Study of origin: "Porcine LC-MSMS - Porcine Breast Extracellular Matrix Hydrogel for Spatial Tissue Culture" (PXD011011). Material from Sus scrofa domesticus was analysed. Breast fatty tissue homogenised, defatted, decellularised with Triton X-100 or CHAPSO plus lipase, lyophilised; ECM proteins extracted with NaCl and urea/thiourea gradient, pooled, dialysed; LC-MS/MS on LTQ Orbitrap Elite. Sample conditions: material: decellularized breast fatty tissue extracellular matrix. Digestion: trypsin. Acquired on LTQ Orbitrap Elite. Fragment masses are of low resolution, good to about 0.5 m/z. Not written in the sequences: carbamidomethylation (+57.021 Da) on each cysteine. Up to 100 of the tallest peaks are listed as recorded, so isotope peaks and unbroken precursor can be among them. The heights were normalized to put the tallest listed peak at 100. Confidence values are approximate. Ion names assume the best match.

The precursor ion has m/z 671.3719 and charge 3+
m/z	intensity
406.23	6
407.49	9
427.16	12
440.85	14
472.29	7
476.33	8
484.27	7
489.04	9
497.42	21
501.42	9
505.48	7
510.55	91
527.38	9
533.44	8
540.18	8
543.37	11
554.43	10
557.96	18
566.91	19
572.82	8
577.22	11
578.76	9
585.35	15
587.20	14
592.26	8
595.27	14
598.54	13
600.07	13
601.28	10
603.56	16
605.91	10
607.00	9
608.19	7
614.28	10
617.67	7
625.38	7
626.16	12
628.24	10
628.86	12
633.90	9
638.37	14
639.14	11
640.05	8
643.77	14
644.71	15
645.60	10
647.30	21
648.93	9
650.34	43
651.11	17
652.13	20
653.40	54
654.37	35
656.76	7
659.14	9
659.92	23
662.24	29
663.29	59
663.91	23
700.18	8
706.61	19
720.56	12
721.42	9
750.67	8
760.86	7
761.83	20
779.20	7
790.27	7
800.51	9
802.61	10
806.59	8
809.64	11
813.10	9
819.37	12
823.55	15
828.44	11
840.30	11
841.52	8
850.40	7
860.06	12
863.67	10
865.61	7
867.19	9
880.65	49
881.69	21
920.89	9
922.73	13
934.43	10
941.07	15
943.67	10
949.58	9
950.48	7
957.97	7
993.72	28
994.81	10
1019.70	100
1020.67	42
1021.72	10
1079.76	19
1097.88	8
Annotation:
  407.49 y3 +LFK
  720.56 y6 +PSE
  922.73 y8 +SD
  1019.70 y9 +P
  510.55 y9^2
  566.91 y10^2 +L
  652.13 y12^2 +IG
  554.43 b6
  653.40 b7 +V
  823.55 b9 +GI
  880.65 b10 +G
  440.85 b10^2
  993.72 b11 +L
  497.42 b11^2
  860.06 b18^2
  806.59 b9-NH3
  881.69 b10 isotope
  994.81 b11 isotope
  1020.67 y9 isotope
Candidate peptides:
  IAAANLVGIGLPSDPSELFK	firm, 99%
Modified residues: none; Theoretical neutral mass: 2011.0990 Da; Bond coverage: 10 of 19; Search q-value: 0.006; Observed mass: 2011.094 Da